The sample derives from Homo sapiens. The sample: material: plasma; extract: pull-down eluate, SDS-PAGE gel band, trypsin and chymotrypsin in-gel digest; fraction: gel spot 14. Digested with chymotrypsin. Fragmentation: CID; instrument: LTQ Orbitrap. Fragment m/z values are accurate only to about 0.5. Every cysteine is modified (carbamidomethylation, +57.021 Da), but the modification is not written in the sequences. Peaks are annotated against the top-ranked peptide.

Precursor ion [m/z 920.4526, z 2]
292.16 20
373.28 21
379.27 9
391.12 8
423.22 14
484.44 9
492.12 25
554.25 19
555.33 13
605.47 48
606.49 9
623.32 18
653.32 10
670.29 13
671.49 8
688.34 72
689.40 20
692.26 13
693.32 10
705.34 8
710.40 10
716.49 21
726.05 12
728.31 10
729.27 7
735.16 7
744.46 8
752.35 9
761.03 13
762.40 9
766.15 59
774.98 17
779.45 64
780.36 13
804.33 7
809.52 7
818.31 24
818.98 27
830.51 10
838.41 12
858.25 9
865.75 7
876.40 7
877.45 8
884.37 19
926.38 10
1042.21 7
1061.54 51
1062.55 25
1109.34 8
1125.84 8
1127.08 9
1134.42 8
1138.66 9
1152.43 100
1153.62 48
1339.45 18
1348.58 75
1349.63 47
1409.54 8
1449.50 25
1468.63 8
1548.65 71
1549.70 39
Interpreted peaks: 292.16 y(2), 391.12 y(3), 492.12 y(4), 688.34 y(6), 1061.54 y(9), 1339.45 y(11), 373.28 b(3), 779.45 b(6), 926.38 b(7), 1152.43 b(9), 1348.58 b(11), 1449.50 b(12), 1548.65 b(13), 818.31 b(14)++, 670.29 y(6)-H2O, 762.40 b(6)-NH3, 1134.42 b(9)-H2O, 774.98 b(13)++ or y(13)-H2O++, 689.40 y(6) M+1, 780.36 b(6) M+1, 1062.55 y(9) M+1, 1153.62 b(9) M+1, 1349.63 b(11) M+1, 1549.70 b(13) M+1
Best candidate: CLVKDYFPEPVTVSW
Estimated confidence: near certain
Alternatives: none close
Modifications: only the fixed ones | Monoisotopic mass: 1838.8913 Da | Mass error: -0.4 ppm | Bond coverage: 9 of 14 | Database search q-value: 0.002 | Measured neutral mass: 1838.891 Da | Order not fixed by the main ion series: C1-V3, D5-Y6, P8-E9, P10-V11